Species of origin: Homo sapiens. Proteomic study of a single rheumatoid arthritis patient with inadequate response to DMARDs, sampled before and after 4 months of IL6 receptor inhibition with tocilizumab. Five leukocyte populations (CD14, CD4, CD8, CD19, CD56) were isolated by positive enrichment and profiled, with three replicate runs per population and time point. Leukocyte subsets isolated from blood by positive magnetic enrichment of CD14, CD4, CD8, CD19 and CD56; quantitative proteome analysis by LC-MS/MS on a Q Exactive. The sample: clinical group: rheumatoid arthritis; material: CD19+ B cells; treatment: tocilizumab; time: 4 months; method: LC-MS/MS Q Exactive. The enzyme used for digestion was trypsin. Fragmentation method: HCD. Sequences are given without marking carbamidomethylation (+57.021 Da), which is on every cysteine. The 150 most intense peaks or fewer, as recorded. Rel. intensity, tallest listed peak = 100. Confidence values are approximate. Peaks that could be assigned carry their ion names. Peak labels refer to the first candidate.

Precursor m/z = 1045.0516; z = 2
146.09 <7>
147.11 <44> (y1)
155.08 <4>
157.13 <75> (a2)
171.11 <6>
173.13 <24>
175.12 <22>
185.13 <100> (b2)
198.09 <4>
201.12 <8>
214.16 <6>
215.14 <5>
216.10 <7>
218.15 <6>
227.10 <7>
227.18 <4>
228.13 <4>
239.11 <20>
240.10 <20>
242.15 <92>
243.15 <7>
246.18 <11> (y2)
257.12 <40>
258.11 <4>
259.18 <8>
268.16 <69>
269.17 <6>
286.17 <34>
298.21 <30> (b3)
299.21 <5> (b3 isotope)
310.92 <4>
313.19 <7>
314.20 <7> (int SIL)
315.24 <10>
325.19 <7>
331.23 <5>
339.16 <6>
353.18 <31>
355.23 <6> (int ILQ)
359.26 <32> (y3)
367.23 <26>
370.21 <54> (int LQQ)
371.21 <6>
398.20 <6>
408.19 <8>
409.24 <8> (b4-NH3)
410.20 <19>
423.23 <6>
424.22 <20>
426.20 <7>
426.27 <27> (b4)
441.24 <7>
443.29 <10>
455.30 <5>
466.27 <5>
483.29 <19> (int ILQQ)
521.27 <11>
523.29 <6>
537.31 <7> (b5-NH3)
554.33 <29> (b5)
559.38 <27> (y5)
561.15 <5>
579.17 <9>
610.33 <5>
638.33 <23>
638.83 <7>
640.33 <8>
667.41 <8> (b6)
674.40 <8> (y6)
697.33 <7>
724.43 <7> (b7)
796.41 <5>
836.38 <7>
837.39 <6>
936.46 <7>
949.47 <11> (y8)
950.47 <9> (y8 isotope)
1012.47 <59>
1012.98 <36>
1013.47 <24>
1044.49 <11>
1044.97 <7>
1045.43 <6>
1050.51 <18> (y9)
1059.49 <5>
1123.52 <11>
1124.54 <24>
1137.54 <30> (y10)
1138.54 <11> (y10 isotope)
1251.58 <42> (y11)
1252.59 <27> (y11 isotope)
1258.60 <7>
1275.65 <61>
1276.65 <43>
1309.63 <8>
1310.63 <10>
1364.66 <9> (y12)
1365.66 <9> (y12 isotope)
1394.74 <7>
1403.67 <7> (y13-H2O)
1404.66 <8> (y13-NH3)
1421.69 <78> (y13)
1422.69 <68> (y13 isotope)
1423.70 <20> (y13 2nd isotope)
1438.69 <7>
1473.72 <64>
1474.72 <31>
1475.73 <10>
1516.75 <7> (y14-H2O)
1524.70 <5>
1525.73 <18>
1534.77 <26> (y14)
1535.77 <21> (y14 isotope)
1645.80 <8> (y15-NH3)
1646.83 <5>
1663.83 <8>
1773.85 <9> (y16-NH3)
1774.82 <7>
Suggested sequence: AILQQLGLNSTCDDSILVK at M+1
Conf.: 0.90
Alternative assignments: none
Formula: C89H154N24O31S | Calculated monoisotopic mass: 2087.0933 Da | Cleavages seen: 15 of 18 | Protein match: Hexokinase-1 (HK1, P19367) | Position in protein: 802-820 | Species: Homo sapiens | Measured neutral mass: 2088.089 Da (M+1 peak) | Residues whose order the peaks leave open: A1-I2, C12-D13, S15-I16